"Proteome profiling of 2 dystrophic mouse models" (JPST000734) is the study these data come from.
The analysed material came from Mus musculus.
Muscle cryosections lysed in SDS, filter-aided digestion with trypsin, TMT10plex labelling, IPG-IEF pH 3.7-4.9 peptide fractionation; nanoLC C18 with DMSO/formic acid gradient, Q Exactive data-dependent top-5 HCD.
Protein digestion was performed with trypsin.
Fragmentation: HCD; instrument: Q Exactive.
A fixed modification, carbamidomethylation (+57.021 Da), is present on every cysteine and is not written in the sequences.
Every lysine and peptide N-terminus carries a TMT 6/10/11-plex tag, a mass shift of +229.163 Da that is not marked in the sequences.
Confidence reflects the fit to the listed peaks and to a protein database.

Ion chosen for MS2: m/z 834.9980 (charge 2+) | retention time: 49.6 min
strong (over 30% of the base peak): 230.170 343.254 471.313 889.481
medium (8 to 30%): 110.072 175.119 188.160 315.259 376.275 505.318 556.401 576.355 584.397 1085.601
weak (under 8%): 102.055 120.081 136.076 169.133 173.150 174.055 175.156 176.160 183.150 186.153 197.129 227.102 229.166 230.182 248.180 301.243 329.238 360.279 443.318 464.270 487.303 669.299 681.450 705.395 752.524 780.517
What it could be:
- IQLPVPSEAEK (99%)
Modifications: only the fixed ones
Theoretical neutral mass: 1667.9864 Da
Precursor mass error: -2.9 ppm
Protein: Protein CLEC16A (Clec16a, Q80U30)
Species: Mus musculus
Order not shown by the fragments: P6-S7
Fragment matches: y1 376.275, y2 505.318, y3 576.355, y4 705.395, y6 889.481, y8 1085.601, b1 343.254, b2 471.313, b3 584.397, b4 681.450, b5 780.517, y2-H2O 487.303, a1 315.259, a2 443.318, a3 556.401, a5 752.524, int PV-CO 169.133, int PV 197.129, E immonium 102.055, intact tag 230.170